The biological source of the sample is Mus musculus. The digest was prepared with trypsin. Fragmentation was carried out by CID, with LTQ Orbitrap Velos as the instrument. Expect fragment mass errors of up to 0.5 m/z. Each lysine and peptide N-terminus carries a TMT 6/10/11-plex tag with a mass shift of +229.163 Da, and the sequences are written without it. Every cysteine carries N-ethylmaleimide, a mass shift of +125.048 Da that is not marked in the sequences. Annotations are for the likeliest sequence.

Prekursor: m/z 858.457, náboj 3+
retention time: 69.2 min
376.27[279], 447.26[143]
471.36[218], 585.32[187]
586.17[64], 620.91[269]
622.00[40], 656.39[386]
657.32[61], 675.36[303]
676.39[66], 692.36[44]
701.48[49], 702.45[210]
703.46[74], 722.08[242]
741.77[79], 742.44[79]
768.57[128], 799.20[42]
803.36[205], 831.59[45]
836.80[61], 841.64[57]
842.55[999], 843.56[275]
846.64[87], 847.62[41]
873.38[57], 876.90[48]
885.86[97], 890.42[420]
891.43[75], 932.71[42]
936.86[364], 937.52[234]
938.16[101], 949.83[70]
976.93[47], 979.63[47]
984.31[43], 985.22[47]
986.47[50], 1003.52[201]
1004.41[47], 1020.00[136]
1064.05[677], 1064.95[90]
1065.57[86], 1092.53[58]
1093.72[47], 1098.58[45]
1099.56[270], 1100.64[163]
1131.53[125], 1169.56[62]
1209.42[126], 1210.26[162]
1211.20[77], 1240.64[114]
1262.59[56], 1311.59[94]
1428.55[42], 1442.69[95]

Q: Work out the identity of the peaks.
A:
376.27,y1
447.26,y2
471.36,b3
585.32,b10²⁺
620.91,b11²⁺
656.39,b12²⁺
675.36,y3
676.39,y3+i
722.08,b13²⁺
768.57,b6
803.36,y4
842.55,b15²⁺
873.38,y5-NH3
876.90,b16-H2O²⁺
885.86,b16²⁺
890.42,y5
891.43,y5+i
986.47,y6-NH3
1003.52,y6
1004.41,y6+i
1064.05,b18²⁺
1092.53,y18-H2O²⁺
1098.58,b9
1099.56,b19²⁺
1131.53,y7
1169.56,b10
1240.64,b11
1262.59,y8
1311.59,b12
1442.69,b13

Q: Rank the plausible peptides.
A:
1. AAVPTVSDQAAAMQLSQCAK | 99%

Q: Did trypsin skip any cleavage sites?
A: Count: 0.

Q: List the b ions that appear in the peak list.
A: b3, b6, b9, b10, b11, b12, b13, b15, b16, b18 and b19.